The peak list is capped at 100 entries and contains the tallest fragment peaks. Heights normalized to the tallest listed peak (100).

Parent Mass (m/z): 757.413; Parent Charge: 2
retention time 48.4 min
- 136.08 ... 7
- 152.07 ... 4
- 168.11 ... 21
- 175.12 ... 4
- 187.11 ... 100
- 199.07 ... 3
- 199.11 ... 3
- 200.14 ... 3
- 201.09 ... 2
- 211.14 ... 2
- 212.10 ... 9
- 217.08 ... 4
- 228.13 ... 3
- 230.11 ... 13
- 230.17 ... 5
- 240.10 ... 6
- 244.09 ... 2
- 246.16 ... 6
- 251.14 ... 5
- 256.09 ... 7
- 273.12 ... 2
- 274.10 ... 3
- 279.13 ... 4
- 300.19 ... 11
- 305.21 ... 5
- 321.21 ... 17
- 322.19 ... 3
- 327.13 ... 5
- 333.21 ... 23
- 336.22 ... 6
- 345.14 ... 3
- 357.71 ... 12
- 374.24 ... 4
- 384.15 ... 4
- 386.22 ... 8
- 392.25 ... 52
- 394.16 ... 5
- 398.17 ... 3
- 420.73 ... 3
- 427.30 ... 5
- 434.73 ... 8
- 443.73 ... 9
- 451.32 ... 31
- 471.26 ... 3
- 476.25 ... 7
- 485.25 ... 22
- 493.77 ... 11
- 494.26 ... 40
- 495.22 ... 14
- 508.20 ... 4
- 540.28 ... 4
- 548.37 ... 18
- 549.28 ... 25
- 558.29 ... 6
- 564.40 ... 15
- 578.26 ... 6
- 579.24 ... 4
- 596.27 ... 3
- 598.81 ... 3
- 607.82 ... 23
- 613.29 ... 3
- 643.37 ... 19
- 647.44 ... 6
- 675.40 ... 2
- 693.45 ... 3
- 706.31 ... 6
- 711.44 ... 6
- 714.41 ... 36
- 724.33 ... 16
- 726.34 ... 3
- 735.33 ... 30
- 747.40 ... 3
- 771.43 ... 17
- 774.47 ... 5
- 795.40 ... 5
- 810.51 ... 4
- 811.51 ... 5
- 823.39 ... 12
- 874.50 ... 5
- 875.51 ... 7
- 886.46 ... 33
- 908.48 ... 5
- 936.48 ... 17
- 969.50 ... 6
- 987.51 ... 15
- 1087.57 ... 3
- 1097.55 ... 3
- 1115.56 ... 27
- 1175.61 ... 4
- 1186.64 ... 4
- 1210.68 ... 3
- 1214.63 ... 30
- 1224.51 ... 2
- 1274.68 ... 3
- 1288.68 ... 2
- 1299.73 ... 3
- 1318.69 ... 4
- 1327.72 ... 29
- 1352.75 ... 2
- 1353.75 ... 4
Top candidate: (tmtpro)-SPPGAGDTQVLPA
Estimated probability: 99%
Modifications: a TMTpro tag on the N-terminus
Share of listed intensity explained: 42%
Protein: Reticulophagy regulator 3 (Retreg3, Q9CQV4)
Residues: 360-372
Precursor neutral mass: 1512.811 Da
Specificity: one end was not made by the enzyme
Residues whose order the peaks leave open: P2-G4, P12-A13
Peaks accounted for: 187.11 y2, 392.25 b1, 714.41 b5, 886.46 b7, 1214.63 b10, 1327.72 b11, 1115.56 b9, 643.37 b4, 771.43 b6, 987.51 b8, 495.22 int. PPGAGD, 300.19 y3, 256.09 int. GDT-H2O, 969.50 b8-H2O, 305.21 cleaved tag, 327.13 int. DTQ-H2O, 1186.64 a10, 398.17 int. PGAGD, 274.10 int. GDT, 345.14 int. DTQ, 1097.55 b9-H2O, 1299.73 a11, 1087.57 a9, 244.09 int. AGD

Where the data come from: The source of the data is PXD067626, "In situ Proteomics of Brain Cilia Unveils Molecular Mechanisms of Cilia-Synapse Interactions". Source organism: Mus musculus. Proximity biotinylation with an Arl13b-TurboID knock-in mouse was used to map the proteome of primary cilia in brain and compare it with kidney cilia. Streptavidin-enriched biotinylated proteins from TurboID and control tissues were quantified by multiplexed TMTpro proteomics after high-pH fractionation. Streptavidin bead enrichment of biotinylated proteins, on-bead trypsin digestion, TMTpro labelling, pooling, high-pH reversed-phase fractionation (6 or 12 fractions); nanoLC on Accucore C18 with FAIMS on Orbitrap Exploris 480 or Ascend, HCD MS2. Sample details: extract: streptavidin-enriched biotinylated proteins; fraction: fraction 3. The proteins had been digested by trypsin. The method of fragmentation was HCD.